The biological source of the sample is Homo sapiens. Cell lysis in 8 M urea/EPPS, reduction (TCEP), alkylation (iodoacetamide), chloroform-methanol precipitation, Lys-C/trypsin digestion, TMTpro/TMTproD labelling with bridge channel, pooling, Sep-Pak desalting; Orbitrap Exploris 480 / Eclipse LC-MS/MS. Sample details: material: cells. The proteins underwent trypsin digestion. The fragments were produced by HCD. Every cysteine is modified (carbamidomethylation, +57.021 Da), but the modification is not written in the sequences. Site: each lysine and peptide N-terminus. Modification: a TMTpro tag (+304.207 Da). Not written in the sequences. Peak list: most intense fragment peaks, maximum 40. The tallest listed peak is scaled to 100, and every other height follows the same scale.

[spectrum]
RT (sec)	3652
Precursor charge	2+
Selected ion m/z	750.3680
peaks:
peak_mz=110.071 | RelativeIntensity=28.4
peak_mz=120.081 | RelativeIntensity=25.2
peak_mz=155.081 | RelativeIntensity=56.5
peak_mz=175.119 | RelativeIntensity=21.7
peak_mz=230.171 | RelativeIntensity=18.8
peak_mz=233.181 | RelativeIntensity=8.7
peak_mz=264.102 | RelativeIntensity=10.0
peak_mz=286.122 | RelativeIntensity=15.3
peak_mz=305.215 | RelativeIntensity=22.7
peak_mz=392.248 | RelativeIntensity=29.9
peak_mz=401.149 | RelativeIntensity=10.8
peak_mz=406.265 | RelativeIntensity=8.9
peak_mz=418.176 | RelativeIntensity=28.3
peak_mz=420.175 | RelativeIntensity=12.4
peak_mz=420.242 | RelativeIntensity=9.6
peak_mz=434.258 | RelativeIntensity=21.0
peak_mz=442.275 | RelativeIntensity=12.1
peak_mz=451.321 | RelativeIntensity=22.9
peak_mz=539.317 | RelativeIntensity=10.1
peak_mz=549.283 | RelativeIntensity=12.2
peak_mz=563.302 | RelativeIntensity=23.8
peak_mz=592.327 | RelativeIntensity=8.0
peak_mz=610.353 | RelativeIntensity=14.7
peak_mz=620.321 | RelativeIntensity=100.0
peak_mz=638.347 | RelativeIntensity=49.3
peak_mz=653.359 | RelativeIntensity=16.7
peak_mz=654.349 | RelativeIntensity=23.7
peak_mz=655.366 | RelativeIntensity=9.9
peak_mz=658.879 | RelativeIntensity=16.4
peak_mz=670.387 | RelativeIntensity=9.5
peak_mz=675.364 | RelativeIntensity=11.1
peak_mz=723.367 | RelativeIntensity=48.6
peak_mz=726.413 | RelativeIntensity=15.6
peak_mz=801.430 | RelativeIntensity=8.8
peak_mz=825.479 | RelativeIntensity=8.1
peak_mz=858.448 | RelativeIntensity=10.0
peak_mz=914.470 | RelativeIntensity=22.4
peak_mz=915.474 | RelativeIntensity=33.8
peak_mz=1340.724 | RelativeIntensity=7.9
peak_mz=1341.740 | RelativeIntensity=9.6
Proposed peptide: SFNFGGPAPGMN (confidence 0.99)
Molecular formula: C61[13C]7H99N15[15N]2O19S | Share of listed intensity explained: 21% | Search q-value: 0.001 | Protein: Importin-7 (IPO7, O95373) | Termini: one end was not made by the enzyme | Order taken from the database: F4-G6, P7-A8, P9-G10, M11-N12
Interpreted peaks:
264.102  y2
418.176  y4
392.248  b1
539.317  b2
653.359  b3
914.470  b6
401.149  y4-NH3
120.081  imm F
305.215  cleaved tag